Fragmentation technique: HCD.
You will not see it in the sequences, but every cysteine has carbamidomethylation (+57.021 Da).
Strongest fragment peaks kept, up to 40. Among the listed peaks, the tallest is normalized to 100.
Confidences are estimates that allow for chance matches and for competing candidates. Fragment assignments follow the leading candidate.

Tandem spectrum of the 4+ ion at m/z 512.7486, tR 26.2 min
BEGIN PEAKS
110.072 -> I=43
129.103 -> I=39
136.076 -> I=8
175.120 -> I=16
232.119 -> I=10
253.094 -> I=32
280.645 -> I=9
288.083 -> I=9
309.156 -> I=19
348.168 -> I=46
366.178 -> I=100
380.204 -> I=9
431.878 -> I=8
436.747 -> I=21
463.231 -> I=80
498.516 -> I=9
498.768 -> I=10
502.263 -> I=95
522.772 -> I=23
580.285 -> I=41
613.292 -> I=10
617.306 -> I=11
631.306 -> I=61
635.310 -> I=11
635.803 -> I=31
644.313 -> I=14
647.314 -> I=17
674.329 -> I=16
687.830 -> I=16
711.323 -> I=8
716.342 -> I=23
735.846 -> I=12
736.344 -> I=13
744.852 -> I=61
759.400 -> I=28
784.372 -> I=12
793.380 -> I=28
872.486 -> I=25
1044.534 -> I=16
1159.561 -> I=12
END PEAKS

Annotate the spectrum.
b3: 366.178
y4: 502.263
b4: 463.231
y5: 631.306
y14++: 744.852
b3-H2O: 348.168
imm(H): 110.072
y10++: 580.285
b2: 253.094
y11-NH3++: 635.803
y6: 759.400
y15++: 793.380
y7: 872.486
y13++: 716.342
y9++: 522.772
y7++: 436.747
b6++: 309.156
y12++: 687.830
y1: 175.120
y9: 1044.534
b7: 674.329
y11++: 644.313
y14-NH3++: 736.344
y15-H2O++: 784.372
y14-H2O++: 735.846
y10: 1159.561
y11-H2O++: 635.310
b6: 617.306
b4++: 232.119
y5-H2O: 613.292
b5++: 280.645
DGD internal: 288.083
y6++: 380.204

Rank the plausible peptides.
HDLPPGGSQDGDLKEPTER
Chance of being right: 99%

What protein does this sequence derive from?
Carbohydrate sulfotransferase 8 (CHST8, Q9H2A9), residues 56 to 74.

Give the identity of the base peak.
You are looking at b3 at m/z 366.178, which corresponds to the first 3 residues (HDL), charge 1+.